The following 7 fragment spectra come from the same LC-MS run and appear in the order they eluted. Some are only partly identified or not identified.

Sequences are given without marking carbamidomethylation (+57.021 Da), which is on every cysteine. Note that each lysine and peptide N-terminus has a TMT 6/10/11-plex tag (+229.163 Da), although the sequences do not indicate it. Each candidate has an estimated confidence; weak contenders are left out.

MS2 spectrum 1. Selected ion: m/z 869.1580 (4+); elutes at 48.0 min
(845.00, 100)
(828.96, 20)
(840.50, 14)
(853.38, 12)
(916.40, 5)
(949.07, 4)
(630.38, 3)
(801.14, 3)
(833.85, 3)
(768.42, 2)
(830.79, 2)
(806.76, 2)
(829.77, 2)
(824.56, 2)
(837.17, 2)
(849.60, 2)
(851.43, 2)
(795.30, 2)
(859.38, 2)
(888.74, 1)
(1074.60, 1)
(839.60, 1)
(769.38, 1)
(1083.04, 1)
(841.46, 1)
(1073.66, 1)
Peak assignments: 845.00 -> prec-H3PO4⁴⁺ | 949.07 -> y(22)³⁺ | 630.38 -> b(3) | 801.14 -> y(12)²⁺ | 830.79 -> b(12)-H3PO4²⁺
Possible sequences:
* REDS(ph)MEDRGEEDDSLAIKPPQQM(ox)SR	speculative
* REDSMEDRGEEDDS(ph)LAIKPPQQM(ox)SR	speculative
* REDSMEDRGEEDDSLAIKPPQQM(ox)S(ph)R	speculative

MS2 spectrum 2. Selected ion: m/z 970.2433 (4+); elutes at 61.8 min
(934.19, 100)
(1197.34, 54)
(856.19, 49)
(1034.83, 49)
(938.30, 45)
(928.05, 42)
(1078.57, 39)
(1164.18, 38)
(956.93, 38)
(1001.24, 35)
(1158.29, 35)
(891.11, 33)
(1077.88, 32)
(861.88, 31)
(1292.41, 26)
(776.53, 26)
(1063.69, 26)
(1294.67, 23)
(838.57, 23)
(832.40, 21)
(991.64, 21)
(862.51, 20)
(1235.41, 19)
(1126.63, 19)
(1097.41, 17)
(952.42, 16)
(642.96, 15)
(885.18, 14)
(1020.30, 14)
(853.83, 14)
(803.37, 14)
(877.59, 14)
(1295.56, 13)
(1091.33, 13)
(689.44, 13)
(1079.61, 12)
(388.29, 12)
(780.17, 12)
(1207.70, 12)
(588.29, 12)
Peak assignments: 934.19 -> b(21)³⁺ | 1197.34 -> b(29)³⁺ | 1034.83 -> b(24)³⁺ | 1078.57 -> y(10) | 1164.18 -> b(28)³⁺ | 1001.24 -> b(23)³⁺ | 891.11 -> b(20)³⁺ | 1077.88 -> b(14)²⁺ | 1292.41 -> b(19)²⁺ | 776.53 -> y(7) | 1063.69 -> b(25)³⁺ | 1294.67 -> y(12) | 991.64 -> y(9) | 862.51 -> y(17)²⁺ | 1097.41 -> b(26)³⁺ | 642.96 -> b(7)²⁺ | 877.59 -> y(8) | 1295.56 -> y(12) iso1 | 689.44 -> y(6) | 1079.61 -> y(10) iso1 | 388.29 -> y(3) | 780.17 -> b(16)³⁺ | 1207.70 -> y(11) | 588.29 -> y(5)
Possible sequences:
* ENEIKPDREEIVENPSSSASESNTSTSIVNR at M+1	good
Organism: Homo sapiens

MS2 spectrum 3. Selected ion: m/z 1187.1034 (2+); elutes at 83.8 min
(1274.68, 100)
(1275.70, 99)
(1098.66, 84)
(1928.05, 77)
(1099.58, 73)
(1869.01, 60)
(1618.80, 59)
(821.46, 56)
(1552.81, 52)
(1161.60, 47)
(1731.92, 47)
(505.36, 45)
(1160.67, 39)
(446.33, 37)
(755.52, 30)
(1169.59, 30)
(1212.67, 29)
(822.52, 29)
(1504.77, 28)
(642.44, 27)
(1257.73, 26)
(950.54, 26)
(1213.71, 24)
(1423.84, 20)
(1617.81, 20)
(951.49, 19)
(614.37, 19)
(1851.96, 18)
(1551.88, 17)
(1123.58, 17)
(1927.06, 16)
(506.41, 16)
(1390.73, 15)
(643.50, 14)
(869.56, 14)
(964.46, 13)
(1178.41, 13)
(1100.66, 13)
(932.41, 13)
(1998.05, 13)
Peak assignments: 1275.70 -> y(9) | 1098.66 -> b(8) | 1928.05 -> y(15) | 1099.58 -> b(8) iso1 | 1869.01 -> b(15) | 1618.80 -> y(12) | 821.46 -> y(5) | 1552.81 -> b(12) | 1731.92 -> y(13) | 505.36 -> y(2) | 1160.67 -> y(8) | 446.33 -> b(2) | 755.52 -> b(5) | 822.52 -> y(5) iso1 | 1504.77 -> y(11) | 642.44 -> b(4) | 1257.73 -> y(9)-H2O | 950.54 -> y(6) | 1213.71 -> b(9) | 1423.84 -> b(11) | 951.49 -> y(6) iso1 | 614.37 -> a(4) | 1851.96 -> b(15)-NH3 | 506.41 -> y(2) iso1 | 1390.73 -> y(10) | 643.50 -> b(4) iso1 | 869.56 -> b(6) | 964.46 -> y(15)²⁺ | 1178.41 -> prec-H2O²⁺ | 1998.05 -> b(16)
Possible sequences:
* SEPVINNDN(deam)PLESNDEK	fair
* SEPVINN(deam)DNPLESNDEK	speculative
Organism: Homo sapiens

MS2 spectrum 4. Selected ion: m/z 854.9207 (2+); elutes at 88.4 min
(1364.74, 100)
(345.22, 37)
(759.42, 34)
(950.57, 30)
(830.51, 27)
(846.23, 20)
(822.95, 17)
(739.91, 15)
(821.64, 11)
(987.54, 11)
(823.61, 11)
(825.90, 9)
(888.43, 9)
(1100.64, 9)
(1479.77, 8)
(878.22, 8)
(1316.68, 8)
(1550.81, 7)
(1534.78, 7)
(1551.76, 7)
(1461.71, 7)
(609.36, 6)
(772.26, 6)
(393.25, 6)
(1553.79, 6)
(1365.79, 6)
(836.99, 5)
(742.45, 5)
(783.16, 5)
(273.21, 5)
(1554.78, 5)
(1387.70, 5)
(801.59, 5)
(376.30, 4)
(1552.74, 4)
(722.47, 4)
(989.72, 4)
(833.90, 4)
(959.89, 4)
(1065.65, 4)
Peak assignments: 1364.74 -> y(12) | 345.22 -> b(1) | 759.42 -> b(5) | 950.57 -> y(8) | 846.23 -> prec-H2O²⁺ | 821.64 -> y(7) | 987.54 -> b(7) | 888.43 -> b(6) | 1100.64 -> b(8) | 1316.68 -> b(10) | 1534.78 -> b(12) | 609.36 -> y(5) | 393.25 -> y(3) | 1365.79 -> y(12) iso1 | 742.45 -> b(5)-NH3 | 1387.70 -> b(11) | 376.30 -> y(3)-NH3 | 722.47 -> y(6) | 1065.65 -> y(9)
Possible sequences:
* N(deam)GNQDEVLSEAFR	firm
Organism: Homo sapiens

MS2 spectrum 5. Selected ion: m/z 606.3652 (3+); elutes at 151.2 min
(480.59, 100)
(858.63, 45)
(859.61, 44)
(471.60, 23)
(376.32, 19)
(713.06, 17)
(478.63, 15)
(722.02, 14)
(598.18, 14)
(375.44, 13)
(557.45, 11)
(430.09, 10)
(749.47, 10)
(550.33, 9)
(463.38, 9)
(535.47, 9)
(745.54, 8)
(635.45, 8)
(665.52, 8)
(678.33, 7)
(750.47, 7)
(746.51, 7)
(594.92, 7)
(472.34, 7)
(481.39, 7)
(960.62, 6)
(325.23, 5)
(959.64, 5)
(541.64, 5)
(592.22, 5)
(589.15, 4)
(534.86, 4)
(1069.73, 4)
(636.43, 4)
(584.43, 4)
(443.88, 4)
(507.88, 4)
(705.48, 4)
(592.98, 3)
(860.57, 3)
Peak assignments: 480.59 -> y(7)²⁺ | 858.63 -> b(6) | 376.32 -> y(1) | 478.63 -> b(7)²⁺ | 375.44 -> y(5)²⁺ | 430.09 -> b(6)²⁺ | 749.47 -> y(5) | 463.38 -> y(2) | 745.54 -> b(5) | 635.45 -> y(4) | 959.64 -> y(7) | 534.86 -> b(8)²⁺ | 636.43 -> y(4) iso1 | 584.43 -> y(9)-H2O²⁺
Possible sequences:
* ITTSLLPINN(deam)GSK	good
Organism: Homo sapiens

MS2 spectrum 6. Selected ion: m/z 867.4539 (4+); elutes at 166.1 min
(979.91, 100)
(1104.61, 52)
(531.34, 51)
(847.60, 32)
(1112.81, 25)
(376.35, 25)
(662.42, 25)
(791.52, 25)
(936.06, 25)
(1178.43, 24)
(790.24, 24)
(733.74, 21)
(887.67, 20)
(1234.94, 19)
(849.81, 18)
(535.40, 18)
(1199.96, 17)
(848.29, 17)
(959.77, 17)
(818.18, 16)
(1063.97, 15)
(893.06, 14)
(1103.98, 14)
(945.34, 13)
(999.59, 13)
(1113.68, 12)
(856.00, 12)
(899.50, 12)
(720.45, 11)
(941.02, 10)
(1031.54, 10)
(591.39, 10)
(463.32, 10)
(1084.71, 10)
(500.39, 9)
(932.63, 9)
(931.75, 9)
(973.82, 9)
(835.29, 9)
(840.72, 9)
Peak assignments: 979.91 -> y(26)³⁺ | 531.34 -> b(3) | 847.60 -> b(14)²⁺ | 1112.81 -> b(20)²⁺ or y(8) | 376.35 -> y(1) | 662.42 -> y(4) | 791.52 -> y(5) | 1178.43 -> b(21)²⁺ | 790.24 -> b(13)²⁺ | 733.74 -> b(12)²⁺ | 887.67 -> y(15)²⁺ | 1234.94 -> b(22)²⁺ | 535.40 -> b(8)²⁺ | 1199.96 -> y(21)²⁺ | 959.77 -> b(26)³⁺ | 893.06 -> b(24)³⁺ | 945.34 -> y(16)²⁺ | 999.59 -> y(7) | 1031.54 -> b(28)³⁺ | 591.39 -> y(3) | 463.32 -> y(2) | 500.39 -> y(7)²⁺ | 931.75 -> b(16)-H2O²⁺
Possible sequences:
* DADLRPGDIIVAIN(deam)GESAEGMLHAEAQSK	fair

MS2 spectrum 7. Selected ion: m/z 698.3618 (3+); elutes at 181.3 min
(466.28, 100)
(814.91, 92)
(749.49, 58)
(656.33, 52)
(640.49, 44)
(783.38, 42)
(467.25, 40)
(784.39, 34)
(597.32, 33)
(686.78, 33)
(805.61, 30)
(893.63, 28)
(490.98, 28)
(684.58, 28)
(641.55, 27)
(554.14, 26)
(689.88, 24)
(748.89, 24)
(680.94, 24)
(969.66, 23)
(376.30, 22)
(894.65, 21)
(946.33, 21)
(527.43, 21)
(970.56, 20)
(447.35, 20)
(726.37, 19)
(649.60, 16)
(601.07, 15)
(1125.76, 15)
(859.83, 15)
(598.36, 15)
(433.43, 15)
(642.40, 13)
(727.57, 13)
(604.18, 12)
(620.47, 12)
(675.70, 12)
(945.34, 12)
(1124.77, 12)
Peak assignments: 466.28 -> y(4) | 814.91 -> b(14)²⁺ | 656.33 -> b(11)²⁺ | 640.49 -> b(4) | 783.38 -> y(7) | 467.25 -> y(4) iso1 | 597.32 -> y(5) | 805.61 -> b(14)-H2O²⁺ | 893.63 -> b(7) | 490.98 -> b(8)²⁺ | 684.58 -> b(12)²⁺ | 689.88 -> y(13)-H2O²⁺ | 748.89 -> b(13)²⁺ | 969.66 -> b(17)²⁺ | 527.43 -> b(3) | 726.37 -> y(6) | 601.07 -> y(11)²⁺ | 598.36 -> y(5) iso1 | 1124.77 -> b(10)
Possible sequences:
* SPLLGPVSSGWGEMPNVH	good
Organism: Homo sapiens | Peptide ends: one end was not made by the enzyme

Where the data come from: The sample under study is from Homo sapiens. Sample conditions: run type: fraction series; strain: Jurkat; material: cells; health: T-cell acute lymphoblastic leukemia cell line; time: 4 hours; tmt channels: vehicle (DMSO) x3, ALV1 1 µM, ALV2 1 µM; fraction: 14. The digest was prepared with trypsin. Mass spectrometer: Orbitrap Fusion Lumos. Fragmentation method: CID. MS2 resolution: low (0.5 m/z tolerance).